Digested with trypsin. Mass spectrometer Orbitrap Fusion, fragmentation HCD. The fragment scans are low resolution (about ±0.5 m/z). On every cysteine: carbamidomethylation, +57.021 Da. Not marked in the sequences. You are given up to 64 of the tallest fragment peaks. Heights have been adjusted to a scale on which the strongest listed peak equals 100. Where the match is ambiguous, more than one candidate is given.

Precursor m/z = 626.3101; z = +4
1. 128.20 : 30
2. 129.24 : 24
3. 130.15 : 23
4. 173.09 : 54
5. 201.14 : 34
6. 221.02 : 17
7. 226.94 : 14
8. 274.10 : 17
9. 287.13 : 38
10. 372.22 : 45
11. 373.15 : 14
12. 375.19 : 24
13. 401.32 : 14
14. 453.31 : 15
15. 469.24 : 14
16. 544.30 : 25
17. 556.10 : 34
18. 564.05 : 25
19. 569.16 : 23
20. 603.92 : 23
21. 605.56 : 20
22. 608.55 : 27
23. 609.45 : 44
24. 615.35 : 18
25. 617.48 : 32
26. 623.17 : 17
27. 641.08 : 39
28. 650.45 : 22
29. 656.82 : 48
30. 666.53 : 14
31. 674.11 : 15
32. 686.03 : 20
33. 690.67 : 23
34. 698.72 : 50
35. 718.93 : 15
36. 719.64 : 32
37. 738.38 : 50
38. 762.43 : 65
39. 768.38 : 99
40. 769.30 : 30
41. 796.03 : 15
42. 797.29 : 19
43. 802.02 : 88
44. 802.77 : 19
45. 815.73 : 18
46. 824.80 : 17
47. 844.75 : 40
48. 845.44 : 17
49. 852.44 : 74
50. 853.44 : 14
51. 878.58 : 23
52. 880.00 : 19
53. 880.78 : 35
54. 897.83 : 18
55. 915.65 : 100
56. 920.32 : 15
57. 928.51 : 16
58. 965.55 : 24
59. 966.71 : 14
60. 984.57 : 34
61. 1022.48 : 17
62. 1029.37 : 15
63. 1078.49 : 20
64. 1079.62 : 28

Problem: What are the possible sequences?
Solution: {"VTFTSHAAYEDGIVDRYELTSK": 0.99}

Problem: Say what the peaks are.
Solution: 173.09 -> a2, 201.14 -> b2, 641.08 -> y11^2, 698.72 -> y12^2, 768.38 -> y20^3, 802.02 -> y21^3, 844.75 -> y14^2, 880.00 -> y15^2, 915.65 -> y16^2, 1078.49 -> y19^2

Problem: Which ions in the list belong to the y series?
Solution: y11, y12, y14, y15, y16, y19, y20 and y21.

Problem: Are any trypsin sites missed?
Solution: 1 left uncut: after R16.